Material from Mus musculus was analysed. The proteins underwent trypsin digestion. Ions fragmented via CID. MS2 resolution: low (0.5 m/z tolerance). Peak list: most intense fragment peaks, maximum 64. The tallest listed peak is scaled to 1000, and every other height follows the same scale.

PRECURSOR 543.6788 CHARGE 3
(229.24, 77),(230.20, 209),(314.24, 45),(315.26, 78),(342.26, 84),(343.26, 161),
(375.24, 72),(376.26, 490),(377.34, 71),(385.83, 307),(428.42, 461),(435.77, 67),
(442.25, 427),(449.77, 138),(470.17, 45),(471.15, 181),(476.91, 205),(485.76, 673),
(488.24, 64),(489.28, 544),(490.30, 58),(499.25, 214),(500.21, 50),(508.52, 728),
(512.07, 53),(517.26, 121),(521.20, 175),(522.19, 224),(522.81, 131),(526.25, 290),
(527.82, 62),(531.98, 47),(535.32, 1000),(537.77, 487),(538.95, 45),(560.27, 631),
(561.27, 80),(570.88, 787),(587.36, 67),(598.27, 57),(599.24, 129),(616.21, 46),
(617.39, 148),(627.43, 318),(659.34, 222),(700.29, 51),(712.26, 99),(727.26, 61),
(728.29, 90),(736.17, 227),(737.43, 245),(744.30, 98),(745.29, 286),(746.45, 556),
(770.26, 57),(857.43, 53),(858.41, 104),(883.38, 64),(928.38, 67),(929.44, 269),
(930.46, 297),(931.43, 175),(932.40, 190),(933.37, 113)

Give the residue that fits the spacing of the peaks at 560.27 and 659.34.
Gap of 99.07 observed, consistent with residue mass 99.07 for valine (V).

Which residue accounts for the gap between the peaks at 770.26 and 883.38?
A gap of 113.12 fits leucine or isoleucine (L/I), residue mass 113.08.

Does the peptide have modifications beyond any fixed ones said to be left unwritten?
Yes, list a TMT 6/10/11-plex tag on the N-terminus and a TMT 6/10/11-plex tag on K11.

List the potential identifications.
(tmt)-RGVNNISVALK(tmt)
Match confidence: 0.99
Competing matches: none

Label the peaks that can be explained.
y1 376.26
y1 13C 377.34
b5²⁺ 385.83
b6²⁺ 442.25
b7-H2O²⁺ 476.91
b7²⁺ 485.76
y2 489.28
y2 13C 490.30
b8-H2O²⁺ 526.25
b8²⁺ 535.32
p-H2O³⁺ 537.77
y3 560.27
y3 13C 561.27
b9²⁺ 570.88
b10²⁺ 627.43
y4 659.34
y5 746.45
b5 770.26
b6 883.38

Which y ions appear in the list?
y1, y2, y3, y4 and y5.